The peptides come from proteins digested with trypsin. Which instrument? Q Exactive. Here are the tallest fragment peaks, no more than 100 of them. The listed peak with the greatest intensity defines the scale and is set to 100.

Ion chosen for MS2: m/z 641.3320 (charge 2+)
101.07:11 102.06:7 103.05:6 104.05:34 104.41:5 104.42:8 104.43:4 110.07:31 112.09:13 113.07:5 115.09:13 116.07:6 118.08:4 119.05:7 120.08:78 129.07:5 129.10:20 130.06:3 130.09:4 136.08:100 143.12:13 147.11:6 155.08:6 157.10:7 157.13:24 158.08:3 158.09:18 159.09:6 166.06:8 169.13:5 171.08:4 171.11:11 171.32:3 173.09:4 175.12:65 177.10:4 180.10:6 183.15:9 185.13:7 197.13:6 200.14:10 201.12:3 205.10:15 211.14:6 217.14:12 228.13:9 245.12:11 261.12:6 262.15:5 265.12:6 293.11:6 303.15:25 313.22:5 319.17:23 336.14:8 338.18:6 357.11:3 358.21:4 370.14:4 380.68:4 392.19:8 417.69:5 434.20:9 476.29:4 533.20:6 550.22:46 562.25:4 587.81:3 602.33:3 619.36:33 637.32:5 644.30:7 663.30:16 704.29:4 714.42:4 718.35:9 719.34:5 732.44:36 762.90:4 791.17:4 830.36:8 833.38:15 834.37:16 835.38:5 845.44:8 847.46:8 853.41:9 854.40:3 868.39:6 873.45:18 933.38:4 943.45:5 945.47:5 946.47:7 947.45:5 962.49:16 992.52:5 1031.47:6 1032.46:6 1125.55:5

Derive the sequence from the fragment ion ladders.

The neutral mass of the precursor (m/z 641.3320, 2+) is 1280.649 Da.

y series, read from the C-terminus, beginning at water plus a proton (19.018):
y1 175.12: +156.10 = R
y2 262.15: +87.03 = S
y? 619.36: +357.21 = a gap that this step does not resolve
y? 732.44: +113.08 = L/I
y? 847.46: +115.02 = D
y? 962.49: +115.03 = D
What is left from the last y ion to MH+: 319.17 = a mass that would fit R + Y

b series from the N-terminal end, starting value H+ (1.007):
b? 550.22: +549.21 = a gap that this step does not resolve
b? 873.45: +323.23 = a gap that this step does not resolve
From the final b ion to the full peptide (MH+, water subtracted): 390.20 = a gap that this step does not resolve

Given the precursor mass, the b ion at 873.45 and the y ion at 619.36 break bonds that are 210.15 apart: a mass that would fit L/I + P
Given the precursor mass, the b ion at 873.45 and the y ion at 262.15 break bonds that are 147.06 apart: F

What the steps support is <gap 319.17>DDL<gap 210.15>FSR; they leave the rest open. Leu and Ile weigh the same, so both are written L.

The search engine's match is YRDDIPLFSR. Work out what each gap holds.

319.17: YR, 319.164 by calculation
210.15: PL, 210.137 by calculation
The whole peptide comes to 1280.651 Da, against 1280.649 measured.

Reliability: near certain, 99%
Fragment annotation:
mz,ion
112.09,R-17 immonium
120.08,F immonium
136.08,Y immonium
158.09,y1-17
175.12,y1
183.15,int(IP-28)
211.14,int(IP)
245.12,y2-17
262.15,y2
303.15,b2-17
358.21,y6-17(2+)
380.68,b6(2+)
392.19,y3-17
533.20,b4-17
550.22,b4
602.33,y5-17
619.36,y5
714.42,y6-18
732.44,y6
847.46,y7
873.45,b7
945.47,y8-17
962.49,y8